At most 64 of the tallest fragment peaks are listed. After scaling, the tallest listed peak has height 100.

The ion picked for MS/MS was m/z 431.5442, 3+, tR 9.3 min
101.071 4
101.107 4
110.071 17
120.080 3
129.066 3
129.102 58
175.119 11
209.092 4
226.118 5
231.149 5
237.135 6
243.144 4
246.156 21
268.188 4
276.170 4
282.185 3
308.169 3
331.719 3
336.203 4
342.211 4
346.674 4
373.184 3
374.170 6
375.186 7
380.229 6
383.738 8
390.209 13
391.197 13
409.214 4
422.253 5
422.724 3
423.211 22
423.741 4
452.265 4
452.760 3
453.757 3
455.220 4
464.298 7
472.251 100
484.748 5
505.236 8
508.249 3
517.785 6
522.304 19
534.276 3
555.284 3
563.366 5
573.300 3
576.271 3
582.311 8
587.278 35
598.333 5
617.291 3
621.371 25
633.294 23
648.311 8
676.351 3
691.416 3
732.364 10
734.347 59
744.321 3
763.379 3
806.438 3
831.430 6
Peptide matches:
  HAVEAHGGMLDR - 0.90
Calculated monoisotopic mass: 1291.6092 Da
Backbone bonds with an ion: 5 of 11
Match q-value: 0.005
Precursor neutral mass: 1291.611 Da
Stretches of unproven order: H1-V3, E4-A5, M9-D11
Fragment ions: [(110.07, "imm. H"), (175.12, "y1"), (308.17, "b3"), (508.25, "b5"), (534.28, "y4"), (648.31, "y6")]
Likely also present: VKVHVVGADGTGR [z=3] - y4 390.21, b4 464.30, y5 505.24, b5 563.37, y6 576.27, y7 633.29, y8 732.36, y9 831.43

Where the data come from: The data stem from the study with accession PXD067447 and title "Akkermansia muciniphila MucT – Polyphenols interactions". Species sampled: Akkermansia muciniphila ATCC BAA-835. The sample: strain: MucT (ATCC BAA-835); material: cells; medium: basal medium; treatment: vehicle control; time: 12 h. Protease used: trypsin. Spectra from Orbitrap Exploris 480, fragmentation method HCD.